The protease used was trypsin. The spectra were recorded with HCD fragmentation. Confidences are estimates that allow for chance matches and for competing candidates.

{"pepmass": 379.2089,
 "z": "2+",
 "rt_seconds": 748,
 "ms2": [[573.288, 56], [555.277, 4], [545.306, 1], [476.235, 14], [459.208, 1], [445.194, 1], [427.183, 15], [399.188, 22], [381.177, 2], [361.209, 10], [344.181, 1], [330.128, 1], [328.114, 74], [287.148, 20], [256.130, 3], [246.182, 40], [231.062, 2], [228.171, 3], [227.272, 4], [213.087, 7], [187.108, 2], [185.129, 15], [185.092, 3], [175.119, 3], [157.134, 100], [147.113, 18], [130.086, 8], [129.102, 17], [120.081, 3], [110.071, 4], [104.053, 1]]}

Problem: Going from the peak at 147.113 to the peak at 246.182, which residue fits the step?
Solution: The residue mass of valine (V) is 99.068, which matches the gap of 99.069.

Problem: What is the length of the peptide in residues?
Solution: A total of 7 residues.

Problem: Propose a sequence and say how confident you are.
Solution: ALPDDVK, secure

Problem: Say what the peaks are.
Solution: y1-H2O at 129.102; y1-NH3 at 130.086; y1 at 147.113; a2 at 157.134; int PD-CO at 185.092; b2 at 185.129; int PD at 213.087; y2-H2O at 228.171; int DD at 231.062; y2 at 246.182; y5^2+ at 287.148; int PDD at 328.114; int DDV at 330.128; y3-NH3 at 344.181; y3 at 361.209; int PDDV at 427.183; y4-NH3 at 459.208; y4 at 476.235; y5-H2O at 555.277; y5 at 573.288

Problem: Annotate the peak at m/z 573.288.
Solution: The signal at m/z 573.288 is annotated y5: the last 5 residues (PDDVK), charge 1+.

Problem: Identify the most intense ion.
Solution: That's a2 at m/z 157.134, in other words the first 2 residues (AL), charge 1+, minus CO.